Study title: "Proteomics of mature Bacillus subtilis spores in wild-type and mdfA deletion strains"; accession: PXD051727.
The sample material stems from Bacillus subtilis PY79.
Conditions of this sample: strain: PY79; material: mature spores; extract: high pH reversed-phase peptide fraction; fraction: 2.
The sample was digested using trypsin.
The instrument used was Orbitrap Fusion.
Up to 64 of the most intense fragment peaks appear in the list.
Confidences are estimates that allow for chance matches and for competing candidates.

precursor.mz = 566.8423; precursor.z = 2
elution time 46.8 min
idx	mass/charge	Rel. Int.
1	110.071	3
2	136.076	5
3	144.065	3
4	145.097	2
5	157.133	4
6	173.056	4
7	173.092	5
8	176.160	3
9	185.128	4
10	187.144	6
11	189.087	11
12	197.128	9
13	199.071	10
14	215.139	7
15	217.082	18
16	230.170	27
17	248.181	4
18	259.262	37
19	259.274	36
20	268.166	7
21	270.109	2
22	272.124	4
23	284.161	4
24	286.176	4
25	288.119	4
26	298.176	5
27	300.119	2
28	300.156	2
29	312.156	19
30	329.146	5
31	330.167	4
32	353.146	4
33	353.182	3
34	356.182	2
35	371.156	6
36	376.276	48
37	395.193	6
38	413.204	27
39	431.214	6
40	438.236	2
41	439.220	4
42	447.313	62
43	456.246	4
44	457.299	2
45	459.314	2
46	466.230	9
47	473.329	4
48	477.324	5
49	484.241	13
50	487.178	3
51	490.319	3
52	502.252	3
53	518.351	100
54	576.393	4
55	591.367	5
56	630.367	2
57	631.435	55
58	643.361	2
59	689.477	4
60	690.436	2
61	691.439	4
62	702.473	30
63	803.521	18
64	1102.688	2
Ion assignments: y1 +K[TMT6plex] = 376.276, y2 +A = 447.313, y3 +A = 518.351, y4 +I = 631.435, y5 +A = 702.473, y6 +T = 803.521, b2 +DT = 217.082, b3 +L = 330.167, b4 +T = 431.214, b5 +A = 502.252, b2-H2O = 199.071, b3-H2O = 312.156, b4-H2O = 413.204, b5-H2O = 484.241, a2 = 189.087, internal TA-CO = 145.097, internal AI-CO = 157.133, internal TA = 173.092, internal AI = 185.128, internal TL-CO = 187.144, internal TL-H2O = 197.128, internal TL = 215.139, internal LTA-H2O = 268.166, internal LTA = 286.176, tag ion = 230.170
Match: DTLTAIAAK[TMT6plex]
Confidence: confident
Not ruled out: none
PTMs: a TMT 6/10/11-plex tag on K9
Theoretical neutral mass: 1131.6702 Da
Precursor mass error: -0.2 ppm
Matched intensity: 71%
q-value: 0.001
Protein match: Putative sporulation-specific glycosylase YdhD (ydhD, O05495)
Residues: 56-64
Taxon: Bacillus subtilis
Observed mass: 1131.670 Da
Order not fixed by the main ion series: D1-T2